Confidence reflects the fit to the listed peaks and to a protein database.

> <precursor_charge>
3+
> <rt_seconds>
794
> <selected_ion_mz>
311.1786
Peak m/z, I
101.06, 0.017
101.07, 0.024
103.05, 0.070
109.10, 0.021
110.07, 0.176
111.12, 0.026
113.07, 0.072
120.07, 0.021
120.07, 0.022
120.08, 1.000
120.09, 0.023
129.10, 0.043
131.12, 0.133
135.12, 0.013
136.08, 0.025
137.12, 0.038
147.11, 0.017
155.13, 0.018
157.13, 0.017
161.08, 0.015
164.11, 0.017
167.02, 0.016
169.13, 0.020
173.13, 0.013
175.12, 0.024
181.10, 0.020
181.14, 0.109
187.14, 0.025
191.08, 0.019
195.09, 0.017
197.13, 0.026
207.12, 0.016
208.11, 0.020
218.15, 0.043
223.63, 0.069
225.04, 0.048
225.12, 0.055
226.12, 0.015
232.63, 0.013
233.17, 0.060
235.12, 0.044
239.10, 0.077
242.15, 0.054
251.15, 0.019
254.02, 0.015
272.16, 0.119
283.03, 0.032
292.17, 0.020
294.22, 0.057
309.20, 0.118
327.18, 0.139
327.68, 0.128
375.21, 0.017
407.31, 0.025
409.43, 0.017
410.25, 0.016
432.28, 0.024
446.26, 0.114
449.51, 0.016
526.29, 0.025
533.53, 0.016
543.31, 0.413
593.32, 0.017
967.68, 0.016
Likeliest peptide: FLQPHQR(+6) (probable)
Theoretical neutral mass: 930.5131 Da | Precursor error: +0.9 ppm | Backbone bonds with an ion: 4 of 6 | Protein match: Protein SDA1 homolog (SDAD1, Q9NVU7) | Order not fixed by the main ion series: F1-Q3
Annotation: imm Q = 101.07, imm H = 110.07, imm F = 120.08, y1-NH3 = 164.11, y1 = 181.14, PH-CO internal = 207.12, y3^2 = 223.63, QP internal = 226.12, a2 = 233.17, PH internal = 235.12, LQ internal = 242.15, y4^2 = 272.16, y2-NH3 = 292.17, y2 = 309.20, y5-NH3^2 = 327.68, y3 = 446.26, y4-NH3 = 526.29, y4 = 543.31

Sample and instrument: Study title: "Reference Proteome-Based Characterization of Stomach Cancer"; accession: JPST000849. Sample organism: Homo sapiens. For digestion, trypsin was used. How were the spectra acquired? On Q Exactive, using HCD.